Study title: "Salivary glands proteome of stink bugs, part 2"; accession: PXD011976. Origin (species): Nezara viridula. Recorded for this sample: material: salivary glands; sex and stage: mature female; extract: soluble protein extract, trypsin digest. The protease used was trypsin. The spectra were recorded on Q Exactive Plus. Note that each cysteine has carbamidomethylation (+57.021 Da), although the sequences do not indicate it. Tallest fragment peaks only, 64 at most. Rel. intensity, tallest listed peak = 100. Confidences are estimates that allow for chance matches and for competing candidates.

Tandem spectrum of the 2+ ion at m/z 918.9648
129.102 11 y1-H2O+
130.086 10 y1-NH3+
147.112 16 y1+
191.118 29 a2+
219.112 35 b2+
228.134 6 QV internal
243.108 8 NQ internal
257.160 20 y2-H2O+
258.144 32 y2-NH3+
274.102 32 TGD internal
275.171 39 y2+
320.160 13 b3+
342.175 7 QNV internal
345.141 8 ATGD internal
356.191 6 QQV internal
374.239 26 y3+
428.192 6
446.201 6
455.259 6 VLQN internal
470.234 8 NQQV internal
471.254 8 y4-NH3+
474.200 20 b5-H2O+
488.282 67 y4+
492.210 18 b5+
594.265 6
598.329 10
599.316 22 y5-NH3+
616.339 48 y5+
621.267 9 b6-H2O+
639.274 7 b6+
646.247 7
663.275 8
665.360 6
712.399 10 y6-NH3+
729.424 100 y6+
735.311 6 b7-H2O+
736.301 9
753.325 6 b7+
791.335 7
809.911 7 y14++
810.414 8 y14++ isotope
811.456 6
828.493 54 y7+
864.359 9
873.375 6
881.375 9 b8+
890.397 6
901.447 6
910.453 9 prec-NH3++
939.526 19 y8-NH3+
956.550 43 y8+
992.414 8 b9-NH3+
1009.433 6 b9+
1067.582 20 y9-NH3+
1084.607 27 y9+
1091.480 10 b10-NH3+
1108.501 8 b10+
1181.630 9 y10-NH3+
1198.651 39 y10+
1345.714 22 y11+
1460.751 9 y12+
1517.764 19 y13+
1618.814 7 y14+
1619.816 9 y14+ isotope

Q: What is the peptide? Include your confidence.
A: FATGDFNQQVLQNVQK
Assignment confidence: 0.99
Competing matches: none in contention